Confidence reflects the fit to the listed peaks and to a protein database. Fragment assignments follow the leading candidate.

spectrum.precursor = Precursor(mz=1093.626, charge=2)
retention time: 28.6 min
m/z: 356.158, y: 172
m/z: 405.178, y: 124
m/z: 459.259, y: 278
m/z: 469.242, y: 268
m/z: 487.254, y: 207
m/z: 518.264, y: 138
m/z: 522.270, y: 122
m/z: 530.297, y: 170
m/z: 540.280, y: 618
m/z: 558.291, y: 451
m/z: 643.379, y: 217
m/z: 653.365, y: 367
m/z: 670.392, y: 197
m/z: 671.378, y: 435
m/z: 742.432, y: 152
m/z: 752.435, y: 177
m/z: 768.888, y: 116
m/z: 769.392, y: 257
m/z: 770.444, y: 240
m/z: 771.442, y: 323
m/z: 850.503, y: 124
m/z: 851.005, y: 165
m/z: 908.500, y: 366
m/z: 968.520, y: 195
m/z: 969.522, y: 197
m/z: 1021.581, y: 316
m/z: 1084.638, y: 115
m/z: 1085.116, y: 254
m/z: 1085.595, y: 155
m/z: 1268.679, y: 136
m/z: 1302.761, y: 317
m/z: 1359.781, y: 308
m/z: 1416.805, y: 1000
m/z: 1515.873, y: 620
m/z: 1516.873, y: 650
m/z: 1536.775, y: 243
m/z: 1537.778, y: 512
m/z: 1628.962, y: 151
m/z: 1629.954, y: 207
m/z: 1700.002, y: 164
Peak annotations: y8+ at 670.392, y9+ at 771.442, y10+ at 908.500, y11+ at 1021.581, y14+ at 1302.761, y15+ at 1359.781, y16+ at 1416.805, y17+ at 1515.873, y18+ at 1628.962, y19+ at 1700.002, y19++ at 850.503, b6+ at 487.254, b7+ at 558.291, b8+ at 671.378, b9+ at 770.444, b5-H2O+ at 356.158, b6-H2O+ at 469.242, b7-H2O+ at 540.280, b8-H2O+ at 653.365, b9-H2O+ at 752.435, a6+ at 459.259, a7+ at 530.297, a8+ at 643.379, precursor-NH3++ at 1085.116, y19++ isotope at 851.005, y17+ isotope at 1516.873, y18+ isotope at 1629.954
Possible identities:
* TGTGGIAIVGGPAIIHTGGGPALAK (probable)
Mods: none | Molecular formula: C97H164N28O29 | Bonds covered: 10 of 24 | Neutral mass: 2185.237 Da
Probably co-isolated: AFGELMPGDGIEPEGPVREGK [z=2] - b4+ at 405.178, b5+ at 518.264, y9+ at 968.520, y15+ at 1536.775

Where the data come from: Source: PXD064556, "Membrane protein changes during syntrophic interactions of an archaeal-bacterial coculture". Species listed for the study: Nitratidesulfovibrio vulgaris str. Hildenborough and Methanococcus maripaludis S2. Recorded for this sample: material: whole cells; medium: CCMA medium, anaerobic, 37 °C; time: stationary phase. The proteins had been digested by trypsin. How were the spectra acquired? On Orbitrap Exploris 480, using HCD.